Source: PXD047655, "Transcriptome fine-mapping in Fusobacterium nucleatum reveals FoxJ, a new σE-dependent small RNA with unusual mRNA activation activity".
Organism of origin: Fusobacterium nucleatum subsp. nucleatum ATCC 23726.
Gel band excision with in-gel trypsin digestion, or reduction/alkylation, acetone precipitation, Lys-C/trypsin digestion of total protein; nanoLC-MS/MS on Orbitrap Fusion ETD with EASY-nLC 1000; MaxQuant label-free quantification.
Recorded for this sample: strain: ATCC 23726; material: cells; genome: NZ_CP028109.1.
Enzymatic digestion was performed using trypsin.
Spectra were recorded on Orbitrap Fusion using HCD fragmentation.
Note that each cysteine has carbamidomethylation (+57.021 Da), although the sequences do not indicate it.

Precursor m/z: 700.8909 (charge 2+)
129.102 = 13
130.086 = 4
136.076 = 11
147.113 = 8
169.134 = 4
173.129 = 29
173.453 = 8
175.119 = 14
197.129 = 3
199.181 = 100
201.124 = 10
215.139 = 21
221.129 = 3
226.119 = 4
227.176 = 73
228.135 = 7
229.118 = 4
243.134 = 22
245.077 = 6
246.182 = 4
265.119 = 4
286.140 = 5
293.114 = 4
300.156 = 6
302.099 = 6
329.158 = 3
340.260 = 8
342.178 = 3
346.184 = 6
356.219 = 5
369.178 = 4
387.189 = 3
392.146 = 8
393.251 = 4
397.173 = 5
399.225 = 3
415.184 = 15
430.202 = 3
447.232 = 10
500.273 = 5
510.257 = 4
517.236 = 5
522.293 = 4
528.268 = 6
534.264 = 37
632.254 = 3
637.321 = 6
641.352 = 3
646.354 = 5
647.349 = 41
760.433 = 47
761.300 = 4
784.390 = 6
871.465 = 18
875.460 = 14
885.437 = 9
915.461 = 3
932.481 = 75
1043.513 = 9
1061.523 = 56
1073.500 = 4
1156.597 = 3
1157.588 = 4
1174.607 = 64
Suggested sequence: LILEGDILSTGNR (99%)
Mods: none | Formula: C60H105N17O21 | Theoretical neutral mass: 1399.7671 Da | Intensity explained: 79% | Taxon: Fusobacterium nucleatum | Residues whose order the peaks leave open: G11-N12
Labelled peaks: 175.119 is y1 | 346.184 is y3 | 447.232 is y4 | 534.264 is y5 | 647.349 is y6 | 760.433 is y7 | 875.460 is y8 | 932.481 is y9 | 1061.523 is y10 | 1174.607 is y11 | 227.176 is b2 | 340.260 is b3 | 641.352 is b6 | 329.158 is y3-NH3 | 430.202 is y4-NH3 | 517.236 is y5-NH3 | 915.461 is y9-NH3 | 1043.513 is y10-H2O | 1156.597 is y11-H2O | 1157.588 is y11-NH3 | 199.181 is a2 | 173.129 is internal LS-CO | 201.124 is internal LS | 215.139 is internal LE-CO | 229.118 is internal DI | 243.134 is internal LE | 286.140 is internal GDI | 300.156 is internal LEG | 302.099 is internal EGD | 356.219 is internal ILE | 399.225 is internal GDIL | 415.184 is internal LEGD